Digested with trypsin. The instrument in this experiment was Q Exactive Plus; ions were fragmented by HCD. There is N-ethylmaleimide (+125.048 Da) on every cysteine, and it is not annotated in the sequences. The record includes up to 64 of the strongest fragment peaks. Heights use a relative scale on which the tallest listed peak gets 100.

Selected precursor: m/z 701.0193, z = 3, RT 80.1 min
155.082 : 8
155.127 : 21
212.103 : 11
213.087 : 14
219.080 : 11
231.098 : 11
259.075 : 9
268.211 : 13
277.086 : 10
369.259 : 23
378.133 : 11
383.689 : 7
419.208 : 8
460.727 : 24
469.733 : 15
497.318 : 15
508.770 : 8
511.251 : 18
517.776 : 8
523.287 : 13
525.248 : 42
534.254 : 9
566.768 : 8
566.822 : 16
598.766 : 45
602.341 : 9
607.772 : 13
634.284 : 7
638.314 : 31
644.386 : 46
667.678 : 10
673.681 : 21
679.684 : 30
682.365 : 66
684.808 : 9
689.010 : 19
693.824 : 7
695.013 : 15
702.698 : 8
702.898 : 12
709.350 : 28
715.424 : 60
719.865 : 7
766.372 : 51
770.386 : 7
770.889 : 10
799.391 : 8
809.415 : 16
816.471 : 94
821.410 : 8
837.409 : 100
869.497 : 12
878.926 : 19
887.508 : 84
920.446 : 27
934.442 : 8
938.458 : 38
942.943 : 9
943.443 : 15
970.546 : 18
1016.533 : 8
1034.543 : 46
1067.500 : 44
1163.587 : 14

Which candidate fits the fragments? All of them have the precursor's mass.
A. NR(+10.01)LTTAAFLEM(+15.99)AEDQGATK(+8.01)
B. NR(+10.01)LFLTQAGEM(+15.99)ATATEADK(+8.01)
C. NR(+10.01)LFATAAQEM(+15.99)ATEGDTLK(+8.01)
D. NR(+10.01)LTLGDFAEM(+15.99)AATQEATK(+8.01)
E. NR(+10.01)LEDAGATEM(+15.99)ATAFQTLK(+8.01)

Answer E: NR(+10.01)LEDAGATEM(+15.99)ATAFQTLK(+8.01). Totals of matched b and y ions: 1 for A, 1 for B, 3 for C, 1 for D and 23 for E.

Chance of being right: 99%
Peak annotations: 155.127 = y1, 213.087 = int TE-H2O, 219.080 = int M(+15.99)A, 231.098 = int TE, 259.075 = int EM(+15.99)-H2O, 268.211 = y2, 277.086 = int EM(+15.99), 369.259 = y3, 378.133 = int TEM(+15.99), 383.689 = b7(2+), 419.208 = b8(2+), 460.727 = b9-H2O(2+), 469.733 = b9(2+), 497.318 = y4, 508.770 = y9-H2O(2+), 517.776 = y9(2+), 523.287 = b4, 525.248 = b10-H2O(2+), 534.254 = b10(2+), 598.766 = b11-H2O(2+), 607.772 = b11(2+), 634.284 = b12-H2O(2+), 638.314 = b5, 644.386 = y5, 679.684 = p-CH4SO(3+), 684.808 = b13-H2O(2+), 695.013 = p-H2O(3+), 709.350 = b6, 715.424 = y6, 766.372 = b7, 809.415 = a8, 816.471 = y7, 837.409 = b8, 869.497 = y8-H2O, 887.508 = y8, 920.446 = b9-H2O, 938.458 = b9, 970.546 = y9-CH4SO, 1016.533 = y9-H2O, 1034.543 = y9, 1067.500 = b10, 1163.587 = y10